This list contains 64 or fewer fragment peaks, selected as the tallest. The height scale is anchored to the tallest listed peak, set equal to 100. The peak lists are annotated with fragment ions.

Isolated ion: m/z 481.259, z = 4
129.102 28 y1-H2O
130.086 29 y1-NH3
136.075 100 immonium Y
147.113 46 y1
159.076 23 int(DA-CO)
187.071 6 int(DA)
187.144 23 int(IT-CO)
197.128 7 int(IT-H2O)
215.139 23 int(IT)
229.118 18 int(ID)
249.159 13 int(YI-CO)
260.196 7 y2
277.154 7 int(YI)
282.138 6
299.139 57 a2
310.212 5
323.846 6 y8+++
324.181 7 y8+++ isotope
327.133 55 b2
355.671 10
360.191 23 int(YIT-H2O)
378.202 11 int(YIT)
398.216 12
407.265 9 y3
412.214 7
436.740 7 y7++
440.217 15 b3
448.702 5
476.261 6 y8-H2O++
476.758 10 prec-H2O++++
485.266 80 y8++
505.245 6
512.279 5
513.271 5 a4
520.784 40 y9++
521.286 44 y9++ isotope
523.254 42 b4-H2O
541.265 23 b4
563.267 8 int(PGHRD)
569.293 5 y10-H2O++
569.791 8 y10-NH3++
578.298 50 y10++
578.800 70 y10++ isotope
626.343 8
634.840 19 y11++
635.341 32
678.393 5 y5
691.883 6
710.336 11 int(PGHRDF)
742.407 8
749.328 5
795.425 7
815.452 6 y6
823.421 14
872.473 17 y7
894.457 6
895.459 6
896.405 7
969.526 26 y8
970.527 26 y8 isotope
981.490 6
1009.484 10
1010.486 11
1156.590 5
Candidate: YYITIIDAPGHRDFIK [secure]
Mods: none | Monoisotopic mass: 1921.0098 Da | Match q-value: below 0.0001 | Measured neutral mass: 1921.007 Da

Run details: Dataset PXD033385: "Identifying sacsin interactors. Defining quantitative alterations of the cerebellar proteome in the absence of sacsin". The study covers Homo sapiens and Mus musculus. Sample conditions: strain: C57BL/6; material: cerebellum; genotype: Sacs knockout; extract: whole tissue lysate (8 M urea); method: Orbitrap Exploris 480. Peptides were generated by digestion with trypsin. Fragmented by HCD.